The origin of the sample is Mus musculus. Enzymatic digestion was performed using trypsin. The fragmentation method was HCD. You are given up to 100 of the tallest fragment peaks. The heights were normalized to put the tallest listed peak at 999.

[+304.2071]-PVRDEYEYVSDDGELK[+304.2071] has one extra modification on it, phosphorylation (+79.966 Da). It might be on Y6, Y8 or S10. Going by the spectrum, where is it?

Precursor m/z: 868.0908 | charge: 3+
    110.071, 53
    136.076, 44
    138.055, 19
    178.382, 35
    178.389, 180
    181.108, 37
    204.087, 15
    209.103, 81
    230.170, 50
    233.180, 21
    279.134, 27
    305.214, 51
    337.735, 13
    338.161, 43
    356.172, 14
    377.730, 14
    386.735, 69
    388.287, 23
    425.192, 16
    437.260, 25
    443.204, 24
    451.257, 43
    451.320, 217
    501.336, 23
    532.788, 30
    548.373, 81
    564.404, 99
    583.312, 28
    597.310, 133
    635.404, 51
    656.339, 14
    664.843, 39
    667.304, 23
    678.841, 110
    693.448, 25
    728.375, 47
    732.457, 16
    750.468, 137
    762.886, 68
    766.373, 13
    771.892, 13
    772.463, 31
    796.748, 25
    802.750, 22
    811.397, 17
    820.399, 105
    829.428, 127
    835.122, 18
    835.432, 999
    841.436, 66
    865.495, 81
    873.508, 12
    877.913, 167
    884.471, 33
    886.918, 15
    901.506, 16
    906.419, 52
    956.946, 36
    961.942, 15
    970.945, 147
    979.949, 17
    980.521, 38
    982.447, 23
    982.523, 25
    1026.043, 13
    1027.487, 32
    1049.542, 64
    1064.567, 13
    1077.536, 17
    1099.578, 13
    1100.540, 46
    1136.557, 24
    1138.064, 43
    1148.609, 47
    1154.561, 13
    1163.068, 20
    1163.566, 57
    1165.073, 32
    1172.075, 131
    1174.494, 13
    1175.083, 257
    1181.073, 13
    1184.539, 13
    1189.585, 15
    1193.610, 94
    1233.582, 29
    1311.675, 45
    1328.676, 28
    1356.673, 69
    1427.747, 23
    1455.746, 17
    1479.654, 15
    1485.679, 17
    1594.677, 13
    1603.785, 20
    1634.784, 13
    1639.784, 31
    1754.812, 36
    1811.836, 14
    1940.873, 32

The site that agrees with b8++ at 678.841, b9++ at 728.375 and b8+ at 1356.673 is S10 and not Y8. Modification at S10 explains b7++ at 597.310, b8++ at 678.841 and b7+ at 1193.610; modification at Y6 does not. The residue carrying it is S10: [+304.2071]-PVRDEYEYVS[+79.9663]DDGELK[+304.2071].

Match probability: 99%
Fragment annotation: 451.320 is y1+, 564.404 is y2+, 693.448 is y3+, 750.468 is y4+, 865.495 is y5+, 980.521 is y6+, 501.336 is b2+, 772.463 is b4+, 386.735 is b4++, 901.506 is b5+, 451.257 is b5++, 1064.567 is b6+, 532.788 is b6++, 1193.610 is b7+, 597.310 is b7++, 1356.673 is b8+, 678.841 is b8++, 1455.746 is b9+, 728.375 is b9++, 732.457 is y4-H2O+, 1049.542 is y7-H3PO4+, 1148.609 is y8-H3PO4+, 1311.675 is y9-H3PO4+, 656.339 is y9-H3PO4++, 1603.785 is y11-H3PO4+, 377.730 is b4-H2O++, 884.471 is b5-NH3+, 762.886 is b10-H3PO4++, 1639.784 is b11-H3PO4+, 820.399 is b11-H3PO4++, 1754.812 is b12-H3PO4+, 877.913 is b12-H3PO4++, 1811.836 is b13-H3PO4+, 906.419 is b13-H3PO4++, 1940.873 is b14-H3PO4+, 970.945 is b14-H3PO4++, 1027.487 is b15-H3PO4++, 873.508 is a5+, 1328.676 is a8+, 1427.747 is a9+, 835.432 is p-H3PO4+++, 136.076 is immonium Y, 305.214 is tag ion